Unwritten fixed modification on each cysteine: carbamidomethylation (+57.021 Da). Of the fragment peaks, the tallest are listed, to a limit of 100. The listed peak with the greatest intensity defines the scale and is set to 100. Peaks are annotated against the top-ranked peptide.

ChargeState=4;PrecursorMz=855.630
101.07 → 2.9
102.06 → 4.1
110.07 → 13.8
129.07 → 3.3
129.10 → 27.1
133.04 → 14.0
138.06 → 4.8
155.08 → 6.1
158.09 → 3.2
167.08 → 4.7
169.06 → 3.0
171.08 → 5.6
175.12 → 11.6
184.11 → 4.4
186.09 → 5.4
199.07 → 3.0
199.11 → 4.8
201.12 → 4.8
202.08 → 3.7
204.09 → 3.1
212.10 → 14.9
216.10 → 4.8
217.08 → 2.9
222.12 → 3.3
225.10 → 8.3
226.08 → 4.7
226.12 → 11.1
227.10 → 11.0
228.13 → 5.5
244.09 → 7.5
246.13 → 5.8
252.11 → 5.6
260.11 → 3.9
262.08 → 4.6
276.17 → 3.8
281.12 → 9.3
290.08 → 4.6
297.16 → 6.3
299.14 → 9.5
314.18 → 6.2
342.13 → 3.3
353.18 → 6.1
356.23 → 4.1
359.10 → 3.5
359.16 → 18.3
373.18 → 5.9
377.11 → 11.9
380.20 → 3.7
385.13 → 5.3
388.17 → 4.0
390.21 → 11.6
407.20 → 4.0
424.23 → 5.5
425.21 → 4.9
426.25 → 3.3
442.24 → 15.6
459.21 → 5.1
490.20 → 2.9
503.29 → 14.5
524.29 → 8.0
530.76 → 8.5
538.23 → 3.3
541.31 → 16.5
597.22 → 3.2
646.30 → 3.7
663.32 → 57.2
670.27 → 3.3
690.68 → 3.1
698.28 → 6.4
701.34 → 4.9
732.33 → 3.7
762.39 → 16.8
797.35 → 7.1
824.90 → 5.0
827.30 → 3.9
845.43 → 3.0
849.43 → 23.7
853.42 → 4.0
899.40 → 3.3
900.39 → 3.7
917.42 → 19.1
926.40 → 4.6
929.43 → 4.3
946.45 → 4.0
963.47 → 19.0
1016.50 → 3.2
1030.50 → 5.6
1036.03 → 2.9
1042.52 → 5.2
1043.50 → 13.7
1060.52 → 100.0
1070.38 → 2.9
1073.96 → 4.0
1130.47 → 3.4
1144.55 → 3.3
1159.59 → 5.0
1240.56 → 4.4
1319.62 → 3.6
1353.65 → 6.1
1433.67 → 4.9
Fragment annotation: 101.07 is imm. Q, 102.06 is imm. E, 110.07 is imm. H, 133.04 is imm. C(cam), 158.09 is a2, 169.06 is b2-NH3, 175.12 is y1, 184.11 is internal-PN-CO, 186.09 is b2, 199.07 is internal-TD-H2O, 202.08 is internal-NS, 212.10 is internal-PN, 216.10 is internal-NT, 217.08 is internal-TD, 226.08 is internal-NE-H2O, 228.13 is internal-QV, 244.09 is internal-NE, 252.11 is internal-HN, 260.11 is internal-VC, 276.17 is y2, 281.12 is internal-PNS-H2O, 290.08 is internal-EC, 297.16 is b3-NH3, 299.14 is internal-PNS, 314.18 is b3, 356.23 is internal-KQV, 359.10 is internal-CTD-H2O, 373.18 is y3-NH3, 377.11 is internal-CTD, 388.17 is internal-QVC, 390.21 is y3, 424.23 is b4-H2O, 425.21 is y7^2+, 442.24 is b4, 459.21 is b8^2+, 490.20 is internal-CTDI, 503.29 is y4, 524.29 is b5-NH3, 530.76 is y9^2+, 541.31 is b5, 646.30 is y5-NH3, 663.32 is y5, 701.34 is b6, 762.39 is y6, 849.43 is y7, 899.40 is b8-H2O, 900.39 is b8-NH3, 917.42 is b8, 963.47 is y8, 1030.50 is b9, 1042.52 is y9-H2O, 1043.50 is y9-NH3, 1060.52 is y9, 1144.55 is b10, 1159.59 is y10, 1319.62 is y11, 1433.67 is y12
What it could be:
* ANKQVCTDINECETGQHNCVPNSVCINTR as its M+1 isotope | weak, 50%
* ANKQVCTDINECETGQ[Deamidated]HNCVPNSVCINTR | very weak, 35%
From protein: Cartilage oligomeric matrix protein (COMP, P49747)
Species: Homo sapiens

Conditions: The analysed material came from Homo sapiens. Conditions of this sample: strain: normal human dermal fibroblasts (primary); material: cell culture supernatant (secreted proteins); treatment: untreated control; method: label-free DDA, Q Exactive. The protein sample was treated with trypsin for digestion. Spectra were acquired by HCD fragmentation.